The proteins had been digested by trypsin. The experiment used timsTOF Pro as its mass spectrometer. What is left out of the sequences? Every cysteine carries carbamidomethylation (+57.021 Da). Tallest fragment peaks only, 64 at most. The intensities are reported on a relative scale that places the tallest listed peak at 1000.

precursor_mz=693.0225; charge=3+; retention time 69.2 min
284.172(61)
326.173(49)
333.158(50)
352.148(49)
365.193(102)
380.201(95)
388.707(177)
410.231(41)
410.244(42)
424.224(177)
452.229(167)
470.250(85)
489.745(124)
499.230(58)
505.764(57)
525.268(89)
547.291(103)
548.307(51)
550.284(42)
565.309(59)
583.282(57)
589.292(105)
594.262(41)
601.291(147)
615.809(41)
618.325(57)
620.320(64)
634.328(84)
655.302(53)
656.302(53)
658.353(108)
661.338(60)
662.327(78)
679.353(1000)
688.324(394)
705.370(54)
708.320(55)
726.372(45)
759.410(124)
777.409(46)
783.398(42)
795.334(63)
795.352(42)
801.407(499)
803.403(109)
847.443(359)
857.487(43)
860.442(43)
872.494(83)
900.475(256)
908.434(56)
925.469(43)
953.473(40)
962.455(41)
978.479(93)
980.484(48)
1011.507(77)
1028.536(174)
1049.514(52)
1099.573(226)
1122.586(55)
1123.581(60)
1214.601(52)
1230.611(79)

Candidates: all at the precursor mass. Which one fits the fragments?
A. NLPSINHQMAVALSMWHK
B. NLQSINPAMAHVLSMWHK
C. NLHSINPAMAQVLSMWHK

Option C. A count of matched b and y ions gives 7 for A, 9 for B and 24 for C.

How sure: near certain, 99%
Fragment annotation: {"284.172": "y2+", "470.250": "y3+", "601.291": "y4+", "688.324": "y5+", "801.407": "y6+", "900.475": "y7+", "1028.536": "y8+", "1099.573": "y9+", "550.284": "y9++", "1230.611": "y10+", "615.809": "y10++", "925.469": "y16++", "365.193": "b3+", "452.229": "b4+", "565.309": "b5+", "679.353": "b6+", "388.707": "b7++", "847.443": "b8+", "424.224": "b8++", "978.479": "b9+", "489.745": "b9++", "1049.514": "b10+", "525.268": "b10++", "589.292": "b11++", "583.282": "y4-H2O+", "783.398": "y6-H2O+", "1011.507": "y8-NH3+", "505.764": "y8-H2O++", "661.338": "b6-H2O+", "662.327": "b6-NH3+", "499.230": "internal PAMAQ"}